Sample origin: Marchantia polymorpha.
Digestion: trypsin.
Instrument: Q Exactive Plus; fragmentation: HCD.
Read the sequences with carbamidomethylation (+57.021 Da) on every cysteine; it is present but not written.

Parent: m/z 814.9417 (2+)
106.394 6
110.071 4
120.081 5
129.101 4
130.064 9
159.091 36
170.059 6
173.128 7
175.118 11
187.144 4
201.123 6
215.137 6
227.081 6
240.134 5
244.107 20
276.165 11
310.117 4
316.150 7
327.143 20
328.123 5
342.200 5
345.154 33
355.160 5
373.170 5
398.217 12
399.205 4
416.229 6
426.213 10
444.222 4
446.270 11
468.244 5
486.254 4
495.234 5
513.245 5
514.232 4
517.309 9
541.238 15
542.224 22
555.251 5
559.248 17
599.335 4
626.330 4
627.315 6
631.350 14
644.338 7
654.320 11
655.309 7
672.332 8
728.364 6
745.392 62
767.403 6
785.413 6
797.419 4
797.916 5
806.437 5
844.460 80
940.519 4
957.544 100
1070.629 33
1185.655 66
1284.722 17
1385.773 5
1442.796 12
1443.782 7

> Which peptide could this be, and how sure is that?
WGTVDILVNNAGITR (99%)

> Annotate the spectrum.
159.091  imm W
173.128  internal TV-CO
175.118  y1
187.144  internal IT-CO
201.123  internal TV
215.137  internal IT
244.107  b2
276.165  y2
316.150  internal TVD
327.143  b3-H2O
342.200  internal DIL
345.154  b3
373.170  internal GTVD
416.229  a4
426.213  b4-H2O
444.222  b4
446.270  y4
517.309  y5
541.238  b5-H2O
559.248  b5
631.350  y6
644.338  a6
654.320  b6-H2O
672.332  b6
728.364  y7-NH3
745.392  y7
767.403  b7-H2O
785.413  b7
844.460  y8
940.519  y9-NH3
957.544  y9
1070.629  y10
1185.655  y11
1284.722  y12
1385.773  y13
1442.796  y14

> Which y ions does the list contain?
y1, y2, y4, y5, y6, y7, y8, y9, y10, y11, y12, y13 and y14.

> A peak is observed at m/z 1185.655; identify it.
m/z 1185.655 is identified as y11, representing the last 11 residues (DILVNNAGITR), charge 1+.

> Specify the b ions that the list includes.
b2, b3, b4, b5, b6 and b7.

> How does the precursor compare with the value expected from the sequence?
The expected m/z is 814.9414, making the error +0.4 ppm.